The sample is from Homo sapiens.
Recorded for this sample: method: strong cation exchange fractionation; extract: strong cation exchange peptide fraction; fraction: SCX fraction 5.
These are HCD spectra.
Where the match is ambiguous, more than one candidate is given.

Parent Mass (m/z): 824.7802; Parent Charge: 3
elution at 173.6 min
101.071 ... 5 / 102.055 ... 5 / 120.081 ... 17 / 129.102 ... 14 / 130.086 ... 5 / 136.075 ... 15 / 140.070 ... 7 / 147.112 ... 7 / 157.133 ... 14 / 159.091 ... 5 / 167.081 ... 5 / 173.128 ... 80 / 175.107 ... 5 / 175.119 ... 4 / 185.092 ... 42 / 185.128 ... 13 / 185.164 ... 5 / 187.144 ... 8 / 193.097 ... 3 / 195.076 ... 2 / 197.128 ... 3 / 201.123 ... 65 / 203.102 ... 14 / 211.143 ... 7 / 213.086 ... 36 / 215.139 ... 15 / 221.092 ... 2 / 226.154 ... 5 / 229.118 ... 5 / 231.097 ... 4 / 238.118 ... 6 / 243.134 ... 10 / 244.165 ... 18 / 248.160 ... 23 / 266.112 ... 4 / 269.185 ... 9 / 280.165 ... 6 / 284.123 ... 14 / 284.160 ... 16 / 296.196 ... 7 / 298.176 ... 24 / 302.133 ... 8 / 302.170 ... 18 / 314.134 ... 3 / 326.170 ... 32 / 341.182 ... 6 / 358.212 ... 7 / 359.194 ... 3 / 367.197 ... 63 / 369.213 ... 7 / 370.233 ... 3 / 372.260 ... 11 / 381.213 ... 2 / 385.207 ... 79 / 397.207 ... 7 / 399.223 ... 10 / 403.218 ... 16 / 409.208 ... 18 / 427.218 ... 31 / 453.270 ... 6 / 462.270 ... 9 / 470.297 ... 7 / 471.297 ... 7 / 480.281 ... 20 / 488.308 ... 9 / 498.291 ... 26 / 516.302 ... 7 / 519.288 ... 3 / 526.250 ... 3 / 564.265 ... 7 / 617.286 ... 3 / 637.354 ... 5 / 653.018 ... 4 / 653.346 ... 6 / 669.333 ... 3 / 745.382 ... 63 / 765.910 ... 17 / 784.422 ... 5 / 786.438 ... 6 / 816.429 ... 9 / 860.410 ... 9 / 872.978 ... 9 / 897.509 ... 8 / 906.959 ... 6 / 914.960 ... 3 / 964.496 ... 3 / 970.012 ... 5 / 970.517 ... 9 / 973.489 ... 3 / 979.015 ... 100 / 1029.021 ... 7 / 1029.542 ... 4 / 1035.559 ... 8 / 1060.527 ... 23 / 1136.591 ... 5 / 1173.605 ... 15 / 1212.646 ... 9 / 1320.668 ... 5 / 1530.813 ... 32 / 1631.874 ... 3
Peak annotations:
147.112	y1
248.160	y2
519.288	y4
745.382	y6
860.410	y7
973.489	y8
1060.527	y9
1173.605	y10
1320.668	y11
1530.813	y13
765.910	y13++
1631.874	y14
816.429	y14++
872.978	y15++
979.015	y17++
1035.559	y18++
201.123	b2
302.170	b3
403.218	b4
516.302	b5
129.102	y1-H2O
130.086	y1-NH3
970.012	y17-H2O++
284.160	b3-H2O
385.207	b4-H2O
498.291	b5-H2O
173.128	a2
488.308	a5
175.107	internal TT-CO
185.092	internal PD-CO
187.144	internal IT-CO
197.128	internal IT-H2O
203.102	internal TT
211.143	internal LP
213.086	internal PD
215.139	internal IT
229.118	internal DL
326.170	internal LPD
358.212	internal PLF
427.218	internal TLPD
471.297	internal PLFI
637.354	internal PDLTPL
102.055	immonium E
120.081	immonium F
970.517	y17-H2O++ isotope
Peptide: SITTLPDLTPLFISIDPERDTK (secure)
Chemical formula: C111H182N26O37; Monoisotopic mass: 2471.3159 Da; Share of listed intensity explained: 67%; From protein: Protein SCO1 homolog, mitochondrial (SCO1, O75880); Protein positions: 189-210; Species: Homo sapiens; Precursor neutral mass: 2471.319 Da; Stretches of unproven order: S1-I2, P6-D7, P10-L11, P17-E18, R19-D20